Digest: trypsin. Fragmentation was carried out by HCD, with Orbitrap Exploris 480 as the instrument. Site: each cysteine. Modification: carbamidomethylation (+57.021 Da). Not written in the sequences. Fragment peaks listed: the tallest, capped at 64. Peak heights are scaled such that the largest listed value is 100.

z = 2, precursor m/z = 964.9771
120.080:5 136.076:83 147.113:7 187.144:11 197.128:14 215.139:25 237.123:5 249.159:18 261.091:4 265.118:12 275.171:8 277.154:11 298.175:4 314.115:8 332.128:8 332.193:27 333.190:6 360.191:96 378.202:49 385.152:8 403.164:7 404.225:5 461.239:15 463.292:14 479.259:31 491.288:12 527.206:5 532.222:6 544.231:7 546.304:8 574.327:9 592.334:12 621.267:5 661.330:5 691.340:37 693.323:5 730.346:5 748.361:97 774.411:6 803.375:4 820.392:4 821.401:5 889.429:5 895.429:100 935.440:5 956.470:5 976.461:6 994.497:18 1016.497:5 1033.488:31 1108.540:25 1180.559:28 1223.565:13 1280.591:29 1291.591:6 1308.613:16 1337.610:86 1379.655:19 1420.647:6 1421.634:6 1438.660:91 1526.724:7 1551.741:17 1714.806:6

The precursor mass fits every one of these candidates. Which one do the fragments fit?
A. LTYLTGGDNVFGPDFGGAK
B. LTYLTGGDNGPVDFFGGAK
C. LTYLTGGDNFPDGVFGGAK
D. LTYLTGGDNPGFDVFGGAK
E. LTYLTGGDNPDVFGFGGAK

The answer is A. The b and y ions that match come to 21 for A, 18 for B, 18 for C, 18 for D and 18 for E.

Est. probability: 99%
Assigned peaks: 147.113 y1; 275.171 y3; 332.193 y4; 479.259 y5; 691.340 y7; 748.361 y8; 895.429 y9; 994.497 y10; 1108.540 y11; 1223.565 y12; 1280.591 y13; 1337.610 y14; 1438.660 y15; 1551.741 y16; 1714.806 y17; 215.139 b2; 378.202 b3; 491.288 b4; 592.334 b5; 821.401 b8; 935.440 b9; 730.346 y8-H2O; 1420.647 y15-H2O; 1421.634 y15-NH3; 197.128 b2-H2O; 360.191 b3-H2O; 574.327 b5-H2O; 1016.497 b10-H2O; 187.144 a2; 463.292 a4; 237.123 int. TY-CO; 249.159 int. YL-CO; 265.118 int. TY; 277.154 int. YL; 120.080 imm F; 136.076 imm Y
Looks chimeric with: EMAAFAQFGSDLDAATQR, 2+, precursor 964.94. Ions: 261.091 b2; 332.128 b3; 403.164 b4; 404.225 y3; 621.267 b6; 661.330 y6; 774.411 y7; 976.461 y9; 1033.488 y10; 1180.559 y11; 1308.613 y12; 1379.655 y13; 1526.724 y14